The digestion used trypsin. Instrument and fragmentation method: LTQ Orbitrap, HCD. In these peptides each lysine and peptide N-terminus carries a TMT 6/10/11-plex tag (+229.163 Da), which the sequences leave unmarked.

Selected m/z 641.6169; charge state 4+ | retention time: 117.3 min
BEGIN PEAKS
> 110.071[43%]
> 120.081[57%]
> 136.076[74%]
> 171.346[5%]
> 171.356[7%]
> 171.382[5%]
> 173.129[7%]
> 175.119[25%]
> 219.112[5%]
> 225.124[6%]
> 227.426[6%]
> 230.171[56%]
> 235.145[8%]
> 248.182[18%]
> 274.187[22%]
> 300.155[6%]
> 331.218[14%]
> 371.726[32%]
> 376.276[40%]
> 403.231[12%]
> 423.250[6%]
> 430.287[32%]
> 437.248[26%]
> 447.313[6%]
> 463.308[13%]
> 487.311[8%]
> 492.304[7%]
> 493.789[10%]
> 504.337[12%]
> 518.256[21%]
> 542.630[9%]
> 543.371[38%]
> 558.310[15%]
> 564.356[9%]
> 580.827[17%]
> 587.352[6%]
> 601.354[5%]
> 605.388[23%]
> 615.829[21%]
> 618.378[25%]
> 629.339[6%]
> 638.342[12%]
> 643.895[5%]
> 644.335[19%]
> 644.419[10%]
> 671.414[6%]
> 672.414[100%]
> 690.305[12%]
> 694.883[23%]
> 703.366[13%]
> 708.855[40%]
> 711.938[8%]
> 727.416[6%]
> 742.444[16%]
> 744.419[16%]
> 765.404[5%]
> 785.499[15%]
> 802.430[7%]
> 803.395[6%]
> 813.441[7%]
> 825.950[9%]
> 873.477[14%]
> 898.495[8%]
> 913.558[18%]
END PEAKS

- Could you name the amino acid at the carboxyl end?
  R, that is, arginine.

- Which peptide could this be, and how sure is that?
  TVLELQYVLDKLGDDEVR (99%)

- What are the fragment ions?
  {"Y immonium": 136.08, "y1": 175.12, "intact tag": 230.17, "y2": 274.19, "b1": 331.22, "y3": 403.23, "b2": 430.29, "y4": 518.26, "b3": 543.37, "y8 2+": 580.83, "y9-H2O 2+": 629.34, "y9 2+": 638.34, "a4": 644.42, "b4": 672.41, "y6": 690.31, "y10 2+": 694.88, "y11 2+": 744.42, "b5": 785.50, "y7": 803.40, "y12 2+": 825.95, "b6": 913.56}

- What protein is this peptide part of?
  Caprin-1 (CAPRIN1, Q14444), residues 148 to 165.

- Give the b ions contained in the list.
  b1, b2, b3, b4, b5 and b6.

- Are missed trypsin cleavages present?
  Uncut after K11; total 1.